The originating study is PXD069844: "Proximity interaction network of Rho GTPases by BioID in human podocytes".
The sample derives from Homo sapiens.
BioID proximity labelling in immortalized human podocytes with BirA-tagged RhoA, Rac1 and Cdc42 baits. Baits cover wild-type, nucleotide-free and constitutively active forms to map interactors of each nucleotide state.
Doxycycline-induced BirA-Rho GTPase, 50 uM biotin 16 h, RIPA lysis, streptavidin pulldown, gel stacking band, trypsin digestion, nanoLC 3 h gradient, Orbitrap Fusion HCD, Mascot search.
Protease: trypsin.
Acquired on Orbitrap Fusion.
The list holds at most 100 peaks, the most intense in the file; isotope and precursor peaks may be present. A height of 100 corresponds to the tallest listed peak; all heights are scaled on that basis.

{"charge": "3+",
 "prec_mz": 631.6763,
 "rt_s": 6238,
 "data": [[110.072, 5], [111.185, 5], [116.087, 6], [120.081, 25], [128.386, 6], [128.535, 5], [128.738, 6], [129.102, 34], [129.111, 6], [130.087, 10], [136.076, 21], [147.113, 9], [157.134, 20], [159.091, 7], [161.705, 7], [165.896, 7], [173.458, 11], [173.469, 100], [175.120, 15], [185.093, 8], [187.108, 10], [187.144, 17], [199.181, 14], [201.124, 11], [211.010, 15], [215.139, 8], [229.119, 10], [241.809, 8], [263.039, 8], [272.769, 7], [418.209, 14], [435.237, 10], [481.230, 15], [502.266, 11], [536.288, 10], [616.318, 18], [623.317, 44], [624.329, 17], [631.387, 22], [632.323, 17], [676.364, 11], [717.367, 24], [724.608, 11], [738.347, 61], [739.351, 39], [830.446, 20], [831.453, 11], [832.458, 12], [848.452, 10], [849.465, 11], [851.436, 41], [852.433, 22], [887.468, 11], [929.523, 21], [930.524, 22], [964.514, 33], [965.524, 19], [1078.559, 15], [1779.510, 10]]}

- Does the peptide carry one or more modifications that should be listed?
  Yes. Reportable: carboxymethylation on C6.

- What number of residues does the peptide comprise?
  16 residues.

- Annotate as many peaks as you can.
  175.120 (y(1) +R); 435.237 (y(3) +PY); 536.288 (y(4) +T); 623.317 (y(5) +S); 738.347 (y(6) +D); 851.436 (y(7) +I); 964.514 (y(8) +L); 215.139 (b(2) +TL); 717.367 (b(6)); 830.446 (b(7) +I); 929.523 (b(8) +V); 418.209 (y(3)-NH3); 187.144 (a(2)); 136.076 (Y immonium); 739.351 (y(6) iso1); 831.453 (b(7) iso1); 852.433 (y(7) iso1); 930.524 (b(8) iso1); 965.524 (y(8) iso1)

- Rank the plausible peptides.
  TLVKNC[Carboxymethyl]IVLIDSTPYR (secure)

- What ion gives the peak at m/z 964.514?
  m/z 964.514 is y(8): the last 8 residues (LIDSTPYR), charge 1+.